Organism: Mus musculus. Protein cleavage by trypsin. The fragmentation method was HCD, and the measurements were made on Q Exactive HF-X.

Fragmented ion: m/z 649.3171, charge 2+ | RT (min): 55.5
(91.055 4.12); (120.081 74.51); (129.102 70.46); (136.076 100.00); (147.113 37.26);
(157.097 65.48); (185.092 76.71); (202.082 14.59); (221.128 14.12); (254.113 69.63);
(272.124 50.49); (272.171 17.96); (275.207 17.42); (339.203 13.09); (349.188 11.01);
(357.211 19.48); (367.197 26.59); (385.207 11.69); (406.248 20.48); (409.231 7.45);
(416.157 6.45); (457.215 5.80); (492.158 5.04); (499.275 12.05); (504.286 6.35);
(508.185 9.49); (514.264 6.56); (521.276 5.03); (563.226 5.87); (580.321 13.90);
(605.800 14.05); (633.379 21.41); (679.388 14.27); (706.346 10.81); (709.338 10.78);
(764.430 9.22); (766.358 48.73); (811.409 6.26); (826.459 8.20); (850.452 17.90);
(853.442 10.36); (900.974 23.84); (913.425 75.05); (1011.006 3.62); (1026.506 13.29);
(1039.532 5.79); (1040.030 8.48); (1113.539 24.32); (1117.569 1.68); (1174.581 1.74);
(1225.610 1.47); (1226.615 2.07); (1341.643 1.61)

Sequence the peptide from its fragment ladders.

The precursor, m/z 649.3171 with charge state 2+, has neutral mass 1296.620 Da.

In the y series, reading runs from the C-terminus and begins at water plus a proton (19.018):
y1 147.113: +128.095 = K
y2 275.207: +128.094 = K
y3 406.248: +131.041 = M
y4 521.276: +115.028 = D
y6 709.338: +188.062 = a gap that may be G + M, or S + T (this step gives no order)
y7 766.358: +57.020 = G
y8 913.425: +147.067 = F
y9 1026.506: +113.081 = L/I
y10 1113.539: +87.033 = S
From the final y ion to the whole peptide (MH+): 184.09 = a gap that may be P + S (this step gives no order)

From a start of one proton (1.007), the b ions read from the N-terminal end:
b2 185.092: +184.085 = a gap that may be P + S (this step gives no order)
b3 272.124: +87.032 = S
b4 385.207: +113.083 = L/I

These singly charged ions give only part of the sequence: <gap 184.085>SLFG<gap 188.062>DMKK. L is written for L/I.

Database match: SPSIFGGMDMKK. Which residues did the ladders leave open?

184.085 Da is SP, whose residues add up to 184.085.
188.062 Da is GM, whose residues add up to 188.062.
Calculated mass 1296.621 Da; observed 1296.620 Da.

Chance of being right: 0.99
Marked peaks:
120.081  imm. F
129.102  y1-H2O
147.113  y1
157.097  a2
185.092  b2
254.113  b3-H2O
272.124  b3
275.207  y2
357.211  a4
367.197  b4-H2O
385.207  b4
406.248  y3
457.215  y8++
514.264  b5-H2O
521.276  y4
605.800  y11++
709.338  y6
766.358  y7
913.425  y8
1026.506  y9
1113.539  y10